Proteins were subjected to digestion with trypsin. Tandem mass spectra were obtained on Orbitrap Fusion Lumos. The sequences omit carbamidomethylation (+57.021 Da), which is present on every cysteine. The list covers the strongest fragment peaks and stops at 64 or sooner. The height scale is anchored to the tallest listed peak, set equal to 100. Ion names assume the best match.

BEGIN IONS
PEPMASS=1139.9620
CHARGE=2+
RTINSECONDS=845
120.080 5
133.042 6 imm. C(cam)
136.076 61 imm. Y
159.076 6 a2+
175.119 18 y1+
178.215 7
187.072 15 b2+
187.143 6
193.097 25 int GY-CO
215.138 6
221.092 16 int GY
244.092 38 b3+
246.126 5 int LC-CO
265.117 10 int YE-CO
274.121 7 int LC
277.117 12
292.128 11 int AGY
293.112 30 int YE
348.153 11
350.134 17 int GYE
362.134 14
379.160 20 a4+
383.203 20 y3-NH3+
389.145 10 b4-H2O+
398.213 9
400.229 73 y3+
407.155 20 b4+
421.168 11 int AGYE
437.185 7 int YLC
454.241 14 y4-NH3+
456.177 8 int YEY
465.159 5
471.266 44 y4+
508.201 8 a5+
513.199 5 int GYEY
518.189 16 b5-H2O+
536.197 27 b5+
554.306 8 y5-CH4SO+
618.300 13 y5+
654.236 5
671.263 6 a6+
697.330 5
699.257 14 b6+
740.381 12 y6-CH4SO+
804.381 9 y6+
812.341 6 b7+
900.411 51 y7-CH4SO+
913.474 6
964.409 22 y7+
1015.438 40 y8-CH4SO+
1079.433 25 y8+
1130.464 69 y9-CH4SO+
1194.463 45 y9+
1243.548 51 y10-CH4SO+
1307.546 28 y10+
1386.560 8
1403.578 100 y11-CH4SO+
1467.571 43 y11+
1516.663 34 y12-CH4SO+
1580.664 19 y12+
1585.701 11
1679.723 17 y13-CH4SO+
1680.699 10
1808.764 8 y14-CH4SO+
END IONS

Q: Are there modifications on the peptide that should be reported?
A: Yes. To report: oxidation on M14.

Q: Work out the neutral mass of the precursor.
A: By the relation M = (m/z − 1.00728) × 2, M is 2277.909 Da.

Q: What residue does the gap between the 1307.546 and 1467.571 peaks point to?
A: The difference is 160.025, which corresponds to cysteine (C) with carbamidomethylation, residue mass 160.031.

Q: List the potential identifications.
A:
1) DAGYEYLCIDDCWM[Oxidation]APQR | 99%